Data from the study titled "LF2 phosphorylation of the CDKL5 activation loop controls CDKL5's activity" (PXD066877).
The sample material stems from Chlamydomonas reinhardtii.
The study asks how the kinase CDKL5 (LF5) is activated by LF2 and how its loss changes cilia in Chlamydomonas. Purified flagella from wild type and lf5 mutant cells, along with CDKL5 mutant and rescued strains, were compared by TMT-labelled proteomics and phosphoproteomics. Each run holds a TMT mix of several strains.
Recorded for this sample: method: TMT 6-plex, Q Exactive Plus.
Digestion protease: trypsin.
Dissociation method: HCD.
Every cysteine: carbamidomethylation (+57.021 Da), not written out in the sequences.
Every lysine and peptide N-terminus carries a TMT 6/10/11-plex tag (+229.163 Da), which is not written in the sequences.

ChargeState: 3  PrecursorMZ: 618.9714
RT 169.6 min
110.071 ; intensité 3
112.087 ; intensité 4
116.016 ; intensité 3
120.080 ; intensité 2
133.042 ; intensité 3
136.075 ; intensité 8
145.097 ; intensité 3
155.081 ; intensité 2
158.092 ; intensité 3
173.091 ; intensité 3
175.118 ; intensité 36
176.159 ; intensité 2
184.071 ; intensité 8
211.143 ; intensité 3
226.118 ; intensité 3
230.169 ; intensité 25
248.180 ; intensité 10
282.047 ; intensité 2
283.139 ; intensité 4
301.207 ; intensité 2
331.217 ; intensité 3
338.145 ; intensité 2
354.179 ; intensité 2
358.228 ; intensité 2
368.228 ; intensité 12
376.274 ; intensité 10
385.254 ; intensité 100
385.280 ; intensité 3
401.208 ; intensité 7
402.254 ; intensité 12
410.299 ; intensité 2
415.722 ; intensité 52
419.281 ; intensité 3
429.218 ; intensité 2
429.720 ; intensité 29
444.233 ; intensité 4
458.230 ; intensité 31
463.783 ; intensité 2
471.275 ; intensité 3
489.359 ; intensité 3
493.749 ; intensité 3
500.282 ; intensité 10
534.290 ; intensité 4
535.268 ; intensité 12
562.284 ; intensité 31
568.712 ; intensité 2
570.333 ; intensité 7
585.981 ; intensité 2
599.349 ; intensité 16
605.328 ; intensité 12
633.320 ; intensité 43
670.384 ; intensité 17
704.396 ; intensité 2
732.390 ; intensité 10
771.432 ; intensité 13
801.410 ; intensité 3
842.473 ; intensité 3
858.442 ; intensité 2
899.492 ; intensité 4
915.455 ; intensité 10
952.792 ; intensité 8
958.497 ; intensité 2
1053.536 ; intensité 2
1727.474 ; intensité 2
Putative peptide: TACAVS[+79.9663]GGATAVDPLR - 0.99
Modified residues: phosphorylation on S6
Backbone bonds with an ion: 13 of 15
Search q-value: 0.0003
Source protein: EF-hand domain-containing protein (CHLRE_17g735750v5, A0A2K3CRD3)
Location: 148-163
Species: Chlamydomonas reinhardtii
Observed mass: 1853.892 Da
Ion assignments: y1 (175.118); y3 (385.254); y4 (500.282); y5 (599.349); y6 (670.384); y7 (771.432); y8 (842.473); y9 (899.492); b1 (331.217); b2 (402.254); b3 (562.284); b4 (633.320); b5 (732.390); y1-NH3 (158.092); y3-NH3 (368.228); b6-H3PO4 (801.410); b8-H3PO4 (915.455); a3 (534.290); a4 (605.328); a5 (704.396); internal AT-CO (145.097); internal AT-H2O (155.081); internal AT (173.091); internal PL (211.143); internal S[+79.9663]GG (282.047); imm. R-NH3 (112.087); imm. C(cam) (133.042); tag ion (230.169)